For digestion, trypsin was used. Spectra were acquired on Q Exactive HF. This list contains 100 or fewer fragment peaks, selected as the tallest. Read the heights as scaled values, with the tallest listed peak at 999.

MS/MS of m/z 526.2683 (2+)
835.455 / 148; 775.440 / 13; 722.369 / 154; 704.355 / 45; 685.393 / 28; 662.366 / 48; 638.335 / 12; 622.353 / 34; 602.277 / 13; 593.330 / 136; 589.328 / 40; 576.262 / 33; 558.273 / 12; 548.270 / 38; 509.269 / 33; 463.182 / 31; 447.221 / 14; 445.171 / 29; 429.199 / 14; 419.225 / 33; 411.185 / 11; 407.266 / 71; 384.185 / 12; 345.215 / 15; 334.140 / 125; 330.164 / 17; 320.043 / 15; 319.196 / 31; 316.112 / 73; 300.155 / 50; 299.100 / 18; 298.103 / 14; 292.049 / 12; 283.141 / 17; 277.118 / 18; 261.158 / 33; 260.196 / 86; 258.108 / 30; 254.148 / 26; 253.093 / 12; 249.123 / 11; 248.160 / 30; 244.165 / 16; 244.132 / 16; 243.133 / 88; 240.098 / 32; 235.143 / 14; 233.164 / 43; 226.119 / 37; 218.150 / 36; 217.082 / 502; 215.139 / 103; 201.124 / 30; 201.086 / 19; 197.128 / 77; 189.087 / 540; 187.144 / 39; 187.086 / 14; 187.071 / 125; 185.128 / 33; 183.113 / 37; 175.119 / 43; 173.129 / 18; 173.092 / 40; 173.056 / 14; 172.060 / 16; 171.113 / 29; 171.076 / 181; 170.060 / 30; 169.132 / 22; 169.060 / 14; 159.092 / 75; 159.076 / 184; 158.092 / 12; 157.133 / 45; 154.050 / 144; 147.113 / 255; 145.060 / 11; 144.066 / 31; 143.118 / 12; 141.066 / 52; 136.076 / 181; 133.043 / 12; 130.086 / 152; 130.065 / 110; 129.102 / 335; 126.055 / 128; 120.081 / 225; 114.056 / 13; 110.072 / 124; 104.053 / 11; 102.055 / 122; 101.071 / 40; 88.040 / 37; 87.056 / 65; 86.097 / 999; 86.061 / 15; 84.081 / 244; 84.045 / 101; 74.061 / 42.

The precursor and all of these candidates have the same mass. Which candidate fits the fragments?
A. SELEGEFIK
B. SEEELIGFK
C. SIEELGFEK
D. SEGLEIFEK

A (SELEGEFIK). b and y ions with a match: 8 for A, 3 for B, 5 for C and 3 for D.

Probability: 99%
Peak labels:
imm E-H2O: 84.045
imm K-NH3: 84.081
imm L/I: 86.097
imm E: 102.055
imm F: 120.081
y1-H2O: 129.102
y1-NH3: 130.086
y1: 147.113
internal-EG-CO: 159.076
internal-EG-H2O: 169.060
internal-EG: 187.071
a2: 189.087
internal-EL-CO: 215.139
b2: 217.082
internal-FI-CO: 233.164
internal-EL: 243.133
internal-EF-CO: 249.123
y2: 260.196
internal-FI: 261.158
internal-EF: 277.118
internal-EGE-H2O: 298.103
internal-LEG: 300.155
internal-EGE: 316.112
b3: 330.164
internal-GEF: 334.140
y3: 407.266
internal-ELEG: 429.199
internal-GEFI: 447.221
internal-EGEF: 463.182
y5: 593.330
y6-H2O: 704.355
y6: 722.369
y7: 835.455